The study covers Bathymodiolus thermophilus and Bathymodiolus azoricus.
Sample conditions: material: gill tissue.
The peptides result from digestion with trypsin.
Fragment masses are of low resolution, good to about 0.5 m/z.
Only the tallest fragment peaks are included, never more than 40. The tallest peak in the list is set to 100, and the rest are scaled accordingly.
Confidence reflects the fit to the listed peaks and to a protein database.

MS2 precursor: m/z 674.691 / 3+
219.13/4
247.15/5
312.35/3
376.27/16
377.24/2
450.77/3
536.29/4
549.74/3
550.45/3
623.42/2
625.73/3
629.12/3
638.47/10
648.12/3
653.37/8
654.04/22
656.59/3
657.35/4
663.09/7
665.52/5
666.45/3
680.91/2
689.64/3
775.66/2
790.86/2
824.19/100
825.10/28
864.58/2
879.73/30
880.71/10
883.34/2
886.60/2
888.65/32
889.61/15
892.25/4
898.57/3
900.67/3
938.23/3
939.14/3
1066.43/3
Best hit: M[Oxidation]VEPGDQLHLEVEVLAVK
Chance of being right: 90%
Formula: C89H148N22O29S; Monoisotopic mass: 2021.0503 Da; Matched intensity: 55%; Cleavages seen: 6 of 17; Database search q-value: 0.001; Observed mass: 2021.051 Da
Peak labels:
219.13/4 <a2>
247.15/5 <b2>
312.35/3 <?>
376.27/16 <b3>
377.24/2 <b3 M+1>
450.77/3 <?>
536.29/4 <?>
549.74/3 <?>
550.45/3 <?>
623.42/2 <?>
625.73/3 <?>
629.12/3 <?>
638.47/10 <?>
648.12/3 <?>
653.37/8 <?>
654.04/22 <?>
656.59/3 <?>
657.35/4 <?>
663.09/7 <?>
665.52/5 <?>
666.45/3 <?>
680.91/2 <?>
689.64/3 <y12^2>
775.66/2 <y14^2>
790.86/2 <?>
824.19/100 <y15^2>
825.10/28 <?>
864.58/2 <?>
879.73/30 <y16-H2O^2 or b16-H2O^2>
880.71/10 <?>
883.34/2 <?>
886.60/2 <y8>
888.65/32 <y16^2>
889.61/15 <?>
892.25/4 <?>
898.57/3 <?>
900.67/3 <?>
938.23/3 <y17^2>
939.14/3 <?>
1066.43/3 <?>